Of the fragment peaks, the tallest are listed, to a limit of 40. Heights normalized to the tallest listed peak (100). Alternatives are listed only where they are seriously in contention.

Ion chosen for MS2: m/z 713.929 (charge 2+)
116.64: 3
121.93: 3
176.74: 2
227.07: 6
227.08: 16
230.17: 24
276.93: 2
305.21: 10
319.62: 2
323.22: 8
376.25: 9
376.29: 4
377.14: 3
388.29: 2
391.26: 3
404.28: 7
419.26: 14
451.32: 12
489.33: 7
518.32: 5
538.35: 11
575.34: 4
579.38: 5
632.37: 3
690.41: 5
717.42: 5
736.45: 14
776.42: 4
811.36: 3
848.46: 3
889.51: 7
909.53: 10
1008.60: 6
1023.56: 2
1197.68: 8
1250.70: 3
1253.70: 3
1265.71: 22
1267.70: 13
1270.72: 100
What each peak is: 419.26 is b1, 451.32 is y1, 538.35 is y2, 305.21 is tag ion, 909.53 is y7, 889.51 is b7, 1008.60 is y8, 518.32 is b2, 776.42 is b6, 575.34 is b3, 391.26 is a1, 632.37 is b4
Putative peptide: [TMTpro]-NVGGSGLSK[TMTpro] [firm, 99%]
Modified residues: a TMTpro tag on the N-terminus and a TMTpro tag on K9 | Formula: C49[13C]14H109N13[15N]4O19 | Theoretical neutral mass: 1425.8437 Da | Matched intensity: 24% | Species: Rattus norvegicus | Order taken from the database: S5-G6

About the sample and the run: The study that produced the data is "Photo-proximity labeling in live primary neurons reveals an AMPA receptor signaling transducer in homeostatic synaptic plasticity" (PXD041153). The sample was taken from Rattus norvegicus. Experimental condition: material: primary neurons. Proteolysis: trypsin. Spectra from Orbitrap Exploris 480. Processing: isotope clusters collapsed and converted to charge 1; other peaks left as measured.